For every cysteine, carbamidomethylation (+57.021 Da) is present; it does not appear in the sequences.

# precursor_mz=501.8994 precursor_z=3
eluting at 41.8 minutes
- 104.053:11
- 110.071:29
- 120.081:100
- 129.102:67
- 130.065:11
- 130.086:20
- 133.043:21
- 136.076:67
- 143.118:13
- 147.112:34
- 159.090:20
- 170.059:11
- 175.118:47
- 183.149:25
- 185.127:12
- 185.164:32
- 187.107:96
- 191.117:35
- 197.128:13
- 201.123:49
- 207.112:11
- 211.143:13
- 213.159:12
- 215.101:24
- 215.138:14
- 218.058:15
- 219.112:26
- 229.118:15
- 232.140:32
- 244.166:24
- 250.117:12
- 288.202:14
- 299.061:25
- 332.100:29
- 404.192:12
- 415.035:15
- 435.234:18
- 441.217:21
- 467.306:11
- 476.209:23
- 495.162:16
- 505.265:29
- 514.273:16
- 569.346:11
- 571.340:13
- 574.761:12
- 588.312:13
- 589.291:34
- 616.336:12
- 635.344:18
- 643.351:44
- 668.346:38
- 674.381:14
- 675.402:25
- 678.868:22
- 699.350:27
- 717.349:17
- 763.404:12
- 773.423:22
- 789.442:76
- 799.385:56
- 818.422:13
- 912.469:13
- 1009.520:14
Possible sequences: {"CGNYPIMNLHER": 0.99}
PTMs: only the fixed ones | Chemical formula: C63H98N20O19S2 | Monoisotopic mass: 1502.6759 Da | Precursor mass error: +0.3 ppm | Bond coverage: 8 of 11 | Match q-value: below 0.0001 | Protein: ethanolamine-phosphate cytidylyltransferase (100117898, A0A7M7G492) | Organism: Nasonia vitripennis | Order taken from the database: C1-G2, N8-L9, H10-E11
Labelled peaks: 104.05 imm(M), 110.07 imm(H), 133.04 a_1, 136.08 imm(Y), 175.12 y_1, 218.06 b_2, 332.10 b_3, 441.22 y_3, 495.16 b_4, 505.27 y_8^2, 668.35 y_5, 799.39 y_6, 912.47 y_7, 1009.52 y_8

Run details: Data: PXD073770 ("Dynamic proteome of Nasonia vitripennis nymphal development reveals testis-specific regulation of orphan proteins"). The sample was sourced from Nasonia vitripennis. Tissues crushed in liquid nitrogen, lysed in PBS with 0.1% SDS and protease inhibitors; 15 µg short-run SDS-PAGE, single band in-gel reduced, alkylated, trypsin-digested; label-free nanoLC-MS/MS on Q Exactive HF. The peptides come from proteins digested with trypsin. MS used: Q Exactive HF.